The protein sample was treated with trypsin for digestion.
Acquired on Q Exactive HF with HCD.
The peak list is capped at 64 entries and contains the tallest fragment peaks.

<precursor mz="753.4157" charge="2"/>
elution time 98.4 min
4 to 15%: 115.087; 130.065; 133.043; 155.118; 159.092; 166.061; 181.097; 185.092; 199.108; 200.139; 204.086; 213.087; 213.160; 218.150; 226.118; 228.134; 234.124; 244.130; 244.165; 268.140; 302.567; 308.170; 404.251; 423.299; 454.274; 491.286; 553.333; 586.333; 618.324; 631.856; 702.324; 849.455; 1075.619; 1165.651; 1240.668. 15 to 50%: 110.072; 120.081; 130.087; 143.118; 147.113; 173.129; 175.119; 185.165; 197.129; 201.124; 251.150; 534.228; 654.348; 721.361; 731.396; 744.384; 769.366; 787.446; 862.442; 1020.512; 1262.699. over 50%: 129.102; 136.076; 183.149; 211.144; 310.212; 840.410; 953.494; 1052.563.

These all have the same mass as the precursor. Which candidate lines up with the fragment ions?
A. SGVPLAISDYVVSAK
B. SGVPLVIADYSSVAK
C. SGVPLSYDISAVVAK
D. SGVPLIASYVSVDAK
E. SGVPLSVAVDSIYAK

Candidate B, SGVPLVIADYSSVAK. Match counts for b and y ions: 9 for A, 14 for B, 8 for C, 8 for D and 8 for E.

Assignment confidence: 99%
Assignments: 953.494 (y9), 136.076 (Y immonium), 129.102 (y1-18), 840.410 (y8), 1052.563 (y10), 310.212 (int VPL), 147.113 (y1), 1262.699 (y12), 201.124 (y2-17), 654.348 (y6), 769.366 (y7), 130.087 (y1-17), 1165.651 (y11), 200.139 (y2-18), 631.856 (y12^2), 226.118 (b3-18), 423.299 (int PLVI), 244.130 (b3), 218.150 (y2), 491.286 (y5), 553.333 (b6), 404.251 (y4)